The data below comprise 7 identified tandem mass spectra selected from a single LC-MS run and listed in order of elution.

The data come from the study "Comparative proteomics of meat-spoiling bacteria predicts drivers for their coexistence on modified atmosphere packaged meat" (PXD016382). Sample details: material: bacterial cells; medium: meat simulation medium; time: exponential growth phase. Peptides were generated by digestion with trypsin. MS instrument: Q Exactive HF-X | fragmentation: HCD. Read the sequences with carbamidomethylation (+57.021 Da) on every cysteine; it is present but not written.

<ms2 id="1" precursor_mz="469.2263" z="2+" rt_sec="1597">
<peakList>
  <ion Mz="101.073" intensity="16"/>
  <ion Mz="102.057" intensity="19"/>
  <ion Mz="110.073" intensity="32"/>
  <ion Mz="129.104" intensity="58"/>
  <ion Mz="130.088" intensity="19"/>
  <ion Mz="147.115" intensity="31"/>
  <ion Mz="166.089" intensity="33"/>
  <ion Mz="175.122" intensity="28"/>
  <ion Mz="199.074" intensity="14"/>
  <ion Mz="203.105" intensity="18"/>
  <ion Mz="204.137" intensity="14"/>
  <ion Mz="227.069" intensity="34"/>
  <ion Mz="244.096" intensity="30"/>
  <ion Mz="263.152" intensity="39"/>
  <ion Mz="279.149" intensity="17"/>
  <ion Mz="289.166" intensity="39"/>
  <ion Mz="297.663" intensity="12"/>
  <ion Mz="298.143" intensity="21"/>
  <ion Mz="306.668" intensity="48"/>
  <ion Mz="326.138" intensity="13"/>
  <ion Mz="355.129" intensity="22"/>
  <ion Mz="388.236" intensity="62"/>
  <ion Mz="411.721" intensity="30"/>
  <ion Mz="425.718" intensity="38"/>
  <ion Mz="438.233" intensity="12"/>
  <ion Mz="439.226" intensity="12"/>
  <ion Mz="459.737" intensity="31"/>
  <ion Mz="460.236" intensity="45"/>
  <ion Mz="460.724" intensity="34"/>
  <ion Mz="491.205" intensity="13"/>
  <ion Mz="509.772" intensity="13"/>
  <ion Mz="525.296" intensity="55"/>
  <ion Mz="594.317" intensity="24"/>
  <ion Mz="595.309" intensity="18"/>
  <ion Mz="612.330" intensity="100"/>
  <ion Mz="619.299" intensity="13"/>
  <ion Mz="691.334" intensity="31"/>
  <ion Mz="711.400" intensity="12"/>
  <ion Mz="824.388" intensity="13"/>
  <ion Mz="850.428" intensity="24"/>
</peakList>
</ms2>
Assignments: y1 (147.12), y2 (204.14), y5 (491.21), y7 (691.33), y1-NH3 (130.09)
Match: VM[Oxidation]SIGDDGK [0.90]
Bonds covered: 4 of 8

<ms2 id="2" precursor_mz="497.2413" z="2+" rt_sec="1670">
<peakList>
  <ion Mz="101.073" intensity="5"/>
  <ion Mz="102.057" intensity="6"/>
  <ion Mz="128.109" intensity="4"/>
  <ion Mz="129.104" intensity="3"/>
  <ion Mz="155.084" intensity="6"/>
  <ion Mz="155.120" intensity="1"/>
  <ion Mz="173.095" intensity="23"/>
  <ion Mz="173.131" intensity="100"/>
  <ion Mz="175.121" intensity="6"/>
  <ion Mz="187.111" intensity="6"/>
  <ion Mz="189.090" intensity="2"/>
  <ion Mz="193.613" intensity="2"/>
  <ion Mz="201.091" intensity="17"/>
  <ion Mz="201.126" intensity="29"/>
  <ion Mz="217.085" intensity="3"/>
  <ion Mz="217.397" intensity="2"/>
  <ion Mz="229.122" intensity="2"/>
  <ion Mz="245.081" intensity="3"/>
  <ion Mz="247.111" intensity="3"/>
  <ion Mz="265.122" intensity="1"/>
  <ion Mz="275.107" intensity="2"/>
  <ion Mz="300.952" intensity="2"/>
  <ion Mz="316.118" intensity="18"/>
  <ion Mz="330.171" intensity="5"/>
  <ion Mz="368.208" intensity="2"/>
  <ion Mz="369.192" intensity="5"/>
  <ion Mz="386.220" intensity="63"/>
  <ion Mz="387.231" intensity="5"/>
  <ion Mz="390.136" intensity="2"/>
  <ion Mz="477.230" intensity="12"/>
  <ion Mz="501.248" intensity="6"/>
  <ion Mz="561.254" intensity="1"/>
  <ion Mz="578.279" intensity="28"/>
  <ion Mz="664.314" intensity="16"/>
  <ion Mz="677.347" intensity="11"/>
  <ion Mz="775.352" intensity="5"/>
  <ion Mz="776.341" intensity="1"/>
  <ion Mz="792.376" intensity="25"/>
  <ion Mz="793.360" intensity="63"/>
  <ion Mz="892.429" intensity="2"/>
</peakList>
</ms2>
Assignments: y1 (175.12), y3 (386.22), y4 (501.25), y5 (664.31), y6 (793.36), y7 (892.43), b2 (201.13), b3 (330.17), y3-H2O (368.21), y3-NH3 (369.19), y6-H2O (775.35), a2 (173.13), internal VE (229.12), Imm-E (102.06)
Match: TVEYDPNR [0.99]
Bonds covered: 6 of 7

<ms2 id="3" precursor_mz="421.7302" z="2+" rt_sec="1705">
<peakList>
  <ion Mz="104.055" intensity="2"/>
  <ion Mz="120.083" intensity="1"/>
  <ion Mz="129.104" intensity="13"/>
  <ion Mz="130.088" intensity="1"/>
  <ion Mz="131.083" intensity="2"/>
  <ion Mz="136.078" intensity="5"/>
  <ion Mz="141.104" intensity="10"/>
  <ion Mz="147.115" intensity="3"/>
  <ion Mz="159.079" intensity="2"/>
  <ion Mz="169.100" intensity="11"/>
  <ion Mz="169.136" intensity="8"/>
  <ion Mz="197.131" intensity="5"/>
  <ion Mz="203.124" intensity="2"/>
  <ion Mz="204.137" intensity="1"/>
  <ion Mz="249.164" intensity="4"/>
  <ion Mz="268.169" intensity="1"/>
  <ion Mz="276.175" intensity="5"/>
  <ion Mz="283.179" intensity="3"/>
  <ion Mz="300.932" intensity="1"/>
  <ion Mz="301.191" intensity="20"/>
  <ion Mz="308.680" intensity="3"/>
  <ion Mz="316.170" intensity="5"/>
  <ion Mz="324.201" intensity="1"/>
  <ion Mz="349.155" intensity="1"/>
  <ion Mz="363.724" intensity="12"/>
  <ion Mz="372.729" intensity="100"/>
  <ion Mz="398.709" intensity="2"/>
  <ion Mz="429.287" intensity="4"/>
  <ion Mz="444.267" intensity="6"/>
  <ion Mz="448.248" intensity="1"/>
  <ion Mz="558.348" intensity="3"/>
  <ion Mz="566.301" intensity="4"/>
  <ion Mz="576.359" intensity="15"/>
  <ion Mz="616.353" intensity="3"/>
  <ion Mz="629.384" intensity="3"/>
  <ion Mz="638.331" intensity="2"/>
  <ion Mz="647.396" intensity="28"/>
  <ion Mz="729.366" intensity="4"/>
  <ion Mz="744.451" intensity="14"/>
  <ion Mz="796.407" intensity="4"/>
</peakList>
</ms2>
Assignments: y1 (147.12), y5 (566.30), y6 (729.37), y1-NH3 (130.09), a2 (249.16), Imm-Y (136.08)
Match: IYYNAAK [0.90]
Bonds covered: 3 of 6 | Protein match: Helix-turn-helix transcriptional regulator (CKN69_05805, A0A2R8A313)

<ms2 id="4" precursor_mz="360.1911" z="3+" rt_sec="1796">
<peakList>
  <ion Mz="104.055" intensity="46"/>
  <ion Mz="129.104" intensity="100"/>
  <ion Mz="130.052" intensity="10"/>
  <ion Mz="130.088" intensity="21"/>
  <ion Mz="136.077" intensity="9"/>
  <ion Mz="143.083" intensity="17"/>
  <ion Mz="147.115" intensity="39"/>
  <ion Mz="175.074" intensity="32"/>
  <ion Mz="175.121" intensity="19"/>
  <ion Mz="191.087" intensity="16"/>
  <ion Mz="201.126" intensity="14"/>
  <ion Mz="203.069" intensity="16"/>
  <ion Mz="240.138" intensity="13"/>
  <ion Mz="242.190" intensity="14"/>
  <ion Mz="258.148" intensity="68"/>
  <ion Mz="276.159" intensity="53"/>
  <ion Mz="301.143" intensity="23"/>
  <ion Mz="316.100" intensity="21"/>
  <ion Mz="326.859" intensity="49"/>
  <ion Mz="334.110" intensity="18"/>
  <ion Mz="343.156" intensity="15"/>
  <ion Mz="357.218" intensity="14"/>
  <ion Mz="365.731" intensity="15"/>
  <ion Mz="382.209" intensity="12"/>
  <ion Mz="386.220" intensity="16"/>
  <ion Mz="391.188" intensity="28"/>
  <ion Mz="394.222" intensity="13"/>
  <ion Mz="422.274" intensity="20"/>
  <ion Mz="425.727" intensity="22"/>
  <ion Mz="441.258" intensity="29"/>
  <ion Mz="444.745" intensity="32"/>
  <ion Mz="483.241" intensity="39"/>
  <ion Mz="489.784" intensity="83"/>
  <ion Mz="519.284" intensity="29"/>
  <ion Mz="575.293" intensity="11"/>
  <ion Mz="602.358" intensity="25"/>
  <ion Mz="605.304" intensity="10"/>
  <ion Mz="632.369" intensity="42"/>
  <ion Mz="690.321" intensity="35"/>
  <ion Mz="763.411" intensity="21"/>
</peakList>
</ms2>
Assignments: y1 (147.12), y2 (276.16), y3 (391.19), y4 (519.28), y5 (632.37), y6 (763.41), y6^2 (382.21), y7^2 (425.73), y8^2 (483.24), y1-H2O (129.10), y1-NH3 (130.09), y2-H2O (258.15), a2 (201.13), internal DSM-H2O (316.10), internal DSM (334.11), internal LKD (357.22), Imm-M (104.06)
Match: IDSMLKDEK [0.99]
Bonds covered: 8 of 8

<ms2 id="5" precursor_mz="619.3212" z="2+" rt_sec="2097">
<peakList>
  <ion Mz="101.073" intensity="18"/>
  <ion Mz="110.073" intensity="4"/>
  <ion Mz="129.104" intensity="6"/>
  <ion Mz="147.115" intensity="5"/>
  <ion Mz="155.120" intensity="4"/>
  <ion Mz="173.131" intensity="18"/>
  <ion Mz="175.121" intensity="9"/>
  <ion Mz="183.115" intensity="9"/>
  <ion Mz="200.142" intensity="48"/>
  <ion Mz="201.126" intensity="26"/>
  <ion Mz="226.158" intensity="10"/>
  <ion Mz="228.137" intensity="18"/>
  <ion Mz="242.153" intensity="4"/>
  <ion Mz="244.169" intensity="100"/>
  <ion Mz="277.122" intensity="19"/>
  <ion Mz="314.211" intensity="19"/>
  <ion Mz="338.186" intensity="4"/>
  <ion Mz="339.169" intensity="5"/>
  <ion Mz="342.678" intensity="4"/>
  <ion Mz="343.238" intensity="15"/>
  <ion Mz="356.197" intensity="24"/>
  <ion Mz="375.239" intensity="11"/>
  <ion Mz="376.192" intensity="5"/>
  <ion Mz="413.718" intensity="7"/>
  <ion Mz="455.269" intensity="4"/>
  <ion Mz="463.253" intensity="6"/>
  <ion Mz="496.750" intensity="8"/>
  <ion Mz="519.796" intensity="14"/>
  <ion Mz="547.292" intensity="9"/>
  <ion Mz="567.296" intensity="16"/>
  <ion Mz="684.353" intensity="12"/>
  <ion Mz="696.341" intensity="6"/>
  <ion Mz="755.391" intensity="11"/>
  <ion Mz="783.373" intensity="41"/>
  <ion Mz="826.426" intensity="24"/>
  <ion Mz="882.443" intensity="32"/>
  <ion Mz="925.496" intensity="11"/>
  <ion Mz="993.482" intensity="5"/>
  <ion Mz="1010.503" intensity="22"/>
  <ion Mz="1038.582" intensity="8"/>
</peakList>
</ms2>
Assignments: y1 (175.12), y2 (338.19), y5 (567.30), y6 (696.34), y7 (783.37), y8 (882.44), y9 (1010.50), b2 (228.14), b3 (356.20), b4 (455.27), y9-NH3 (993.48), y9-H2O^2 (496.75), b3-NH3 (339.17), a2 (200.14), Imm-Q (101.07)
Match: NLQVSEGTAYR [0.99]
Bonds covered: 7 of 10

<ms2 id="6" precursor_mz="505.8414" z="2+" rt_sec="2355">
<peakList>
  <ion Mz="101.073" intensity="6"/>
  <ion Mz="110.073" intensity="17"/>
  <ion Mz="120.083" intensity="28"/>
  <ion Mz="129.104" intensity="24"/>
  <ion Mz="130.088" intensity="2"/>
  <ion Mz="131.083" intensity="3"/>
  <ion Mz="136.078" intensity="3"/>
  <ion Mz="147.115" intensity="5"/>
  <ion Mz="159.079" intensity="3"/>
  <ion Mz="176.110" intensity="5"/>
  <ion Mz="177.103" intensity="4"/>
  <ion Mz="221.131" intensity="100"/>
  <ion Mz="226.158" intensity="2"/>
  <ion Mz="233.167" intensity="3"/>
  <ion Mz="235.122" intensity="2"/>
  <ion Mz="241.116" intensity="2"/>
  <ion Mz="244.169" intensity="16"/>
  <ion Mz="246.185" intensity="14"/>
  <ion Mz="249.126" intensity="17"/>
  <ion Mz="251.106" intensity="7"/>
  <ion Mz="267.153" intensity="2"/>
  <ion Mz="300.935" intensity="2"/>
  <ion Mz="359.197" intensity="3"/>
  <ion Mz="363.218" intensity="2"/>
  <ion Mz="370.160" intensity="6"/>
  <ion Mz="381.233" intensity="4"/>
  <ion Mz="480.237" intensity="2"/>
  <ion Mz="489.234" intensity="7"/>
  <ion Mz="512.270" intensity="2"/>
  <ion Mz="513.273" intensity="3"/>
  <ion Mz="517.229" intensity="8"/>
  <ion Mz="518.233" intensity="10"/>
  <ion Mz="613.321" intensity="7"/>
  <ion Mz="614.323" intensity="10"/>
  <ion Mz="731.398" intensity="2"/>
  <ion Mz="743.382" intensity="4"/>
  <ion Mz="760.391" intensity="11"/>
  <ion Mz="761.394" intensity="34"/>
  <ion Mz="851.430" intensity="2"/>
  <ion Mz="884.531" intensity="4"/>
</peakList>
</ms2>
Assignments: y1 (147.12), y3 (359.20), y1-NH3 (130.09)
Match: KVVILVPDK [0.90]
Bonds covered: 2 of 8 | Protein match: Cellulose synthase (CKN69_04575, A0A7Z8CZB3)

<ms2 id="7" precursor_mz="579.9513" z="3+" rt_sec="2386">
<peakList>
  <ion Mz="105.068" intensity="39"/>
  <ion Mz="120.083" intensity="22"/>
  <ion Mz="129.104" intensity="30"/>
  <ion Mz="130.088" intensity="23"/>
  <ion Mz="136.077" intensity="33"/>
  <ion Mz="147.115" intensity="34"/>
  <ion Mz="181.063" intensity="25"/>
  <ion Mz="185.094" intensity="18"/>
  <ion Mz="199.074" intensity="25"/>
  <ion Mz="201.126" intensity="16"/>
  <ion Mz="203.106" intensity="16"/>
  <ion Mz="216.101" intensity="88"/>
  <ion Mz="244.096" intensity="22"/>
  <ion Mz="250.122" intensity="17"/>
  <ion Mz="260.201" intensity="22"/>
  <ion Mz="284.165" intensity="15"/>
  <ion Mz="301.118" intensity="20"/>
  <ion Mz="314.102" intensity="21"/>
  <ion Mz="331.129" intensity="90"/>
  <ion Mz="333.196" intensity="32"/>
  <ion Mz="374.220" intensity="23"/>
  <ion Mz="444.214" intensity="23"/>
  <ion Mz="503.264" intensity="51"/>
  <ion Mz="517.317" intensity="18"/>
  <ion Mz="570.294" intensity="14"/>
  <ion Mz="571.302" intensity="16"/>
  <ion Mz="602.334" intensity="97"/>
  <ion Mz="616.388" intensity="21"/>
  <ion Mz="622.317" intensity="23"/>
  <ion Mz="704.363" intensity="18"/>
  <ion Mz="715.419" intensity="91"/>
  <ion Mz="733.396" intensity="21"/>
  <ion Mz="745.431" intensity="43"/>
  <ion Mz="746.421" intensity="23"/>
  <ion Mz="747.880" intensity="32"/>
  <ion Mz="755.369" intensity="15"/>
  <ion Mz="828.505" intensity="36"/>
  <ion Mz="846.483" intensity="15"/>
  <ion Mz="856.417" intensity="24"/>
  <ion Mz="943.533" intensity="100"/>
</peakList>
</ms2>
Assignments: y1 (147.12), y2 (260.20), y11^2 (704.36), y12^2 (747.88), b2 (244.10), b3 (331.13), y1-H2O (129.10), y1-NH3 (130.09), y10-NH3^2 (622.32), b3-NH3 (314.10), a2 (216.10), Imm-F (120.08)
Match: NESFQEEKLDEEIK [0.90]
Bonds covered: 4 of 13 | Protein match: Protein GrpE (grpE, A0A5F0MBG9)
Probable co-eluting peptide: SQDLLVEAQR (2+, m/z 579.82): y3 (374.22), b4 (444.21), y4 (503.26), y5 (602.33), y6 (715.42), y7 (828.51), y8 (943.53)